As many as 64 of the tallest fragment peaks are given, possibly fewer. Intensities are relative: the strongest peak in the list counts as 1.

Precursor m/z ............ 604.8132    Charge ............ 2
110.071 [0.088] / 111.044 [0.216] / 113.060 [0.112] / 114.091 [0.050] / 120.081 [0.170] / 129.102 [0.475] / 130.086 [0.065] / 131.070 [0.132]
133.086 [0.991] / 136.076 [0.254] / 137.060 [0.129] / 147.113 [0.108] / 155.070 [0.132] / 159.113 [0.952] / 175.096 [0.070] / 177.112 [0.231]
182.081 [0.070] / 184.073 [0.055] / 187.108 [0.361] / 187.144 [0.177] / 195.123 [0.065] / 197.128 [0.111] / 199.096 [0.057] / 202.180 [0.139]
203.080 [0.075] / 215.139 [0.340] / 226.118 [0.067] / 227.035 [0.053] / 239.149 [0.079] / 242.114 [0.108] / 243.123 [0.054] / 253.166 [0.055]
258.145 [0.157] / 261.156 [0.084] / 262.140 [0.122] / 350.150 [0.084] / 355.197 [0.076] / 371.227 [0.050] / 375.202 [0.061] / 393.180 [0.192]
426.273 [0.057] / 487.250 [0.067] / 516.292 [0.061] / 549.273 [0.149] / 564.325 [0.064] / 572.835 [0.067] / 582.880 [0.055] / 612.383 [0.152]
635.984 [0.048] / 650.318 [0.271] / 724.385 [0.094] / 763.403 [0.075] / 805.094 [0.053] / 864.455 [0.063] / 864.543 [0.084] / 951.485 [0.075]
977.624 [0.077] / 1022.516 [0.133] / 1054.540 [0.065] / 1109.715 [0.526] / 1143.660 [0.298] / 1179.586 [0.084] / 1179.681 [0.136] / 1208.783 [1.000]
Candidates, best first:
- SVASTITGVMDK	99%
Modified residues: none; Chemical formula: C50H89N13O19S; Mass error: +0.0 ppm; Matched intensity: 31%; Bonds covered: 9 of 11; Order not shown by the fragments: S1-V2, G8-V9
Fragment matches: {"a2": 159.113, "y1-H2O": 129.102, "b2": 187.108, "y6": 650.318, "y3": 393.180, "b3": 258.145, "y5": 549.273, "y10": 1022.516, "y2": 262.140, "y1": 147.113, "y9": 951.485, "y7": 763.403, "y1-NH3": 130.086, "y8": 864.455, "internal ITGV": 371.227}

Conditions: The origin of the sample is Homo sapiens. Experimental condition: material: lung tumor tissue; clinical group: non-small cell lung carcinoma; extract: MHC class I immunoprecipitation (W6/32), eluted peptides. These peptides were analyzed without prior protease digestion. The instrument used was orbitrap.